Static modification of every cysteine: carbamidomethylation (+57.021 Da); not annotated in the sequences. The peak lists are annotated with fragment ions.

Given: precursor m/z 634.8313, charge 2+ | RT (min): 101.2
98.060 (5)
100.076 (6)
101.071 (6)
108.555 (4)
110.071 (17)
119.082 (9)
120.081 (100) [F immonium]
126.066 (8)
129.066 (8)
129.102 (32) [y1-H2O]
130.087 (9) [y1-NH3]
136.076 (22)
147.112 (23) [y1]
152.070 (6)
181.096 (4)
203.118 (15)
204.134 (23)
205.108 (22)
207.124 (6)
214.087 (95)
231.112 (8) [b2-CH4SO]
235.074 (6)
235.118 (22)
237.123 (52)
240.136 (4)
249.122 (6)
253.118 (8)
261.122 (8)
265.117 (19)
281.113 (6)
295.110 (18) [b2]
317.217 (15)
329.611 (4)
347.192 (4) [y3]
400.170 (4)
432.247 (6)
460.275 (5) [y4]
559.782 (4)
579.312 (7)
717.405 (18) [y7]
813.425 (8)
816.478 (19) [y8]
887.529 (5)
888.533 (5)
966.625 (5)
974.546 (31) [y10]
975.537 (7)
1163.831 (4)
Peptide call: FM(ox)SAVASVLAEK
Confidence: 0.99
Modifications: oxidation on M2; Explained intensity: 37%; Bond coverage: 6 of 11; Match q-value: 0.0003; Organism: Taeniopygia guttata; Residues the ladder does not order: F1-M2, S3-A4, A6-V8, A10-E11

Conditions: The sample derives from Taeniopygia guttata. Sample details: run type: fraction series; extract: RIPA buffer protein extract, SDS-PAGE in-gel tryptic digest. The digestion used trypsin. Instrument and fragmentation method: Q Exactive, HCD.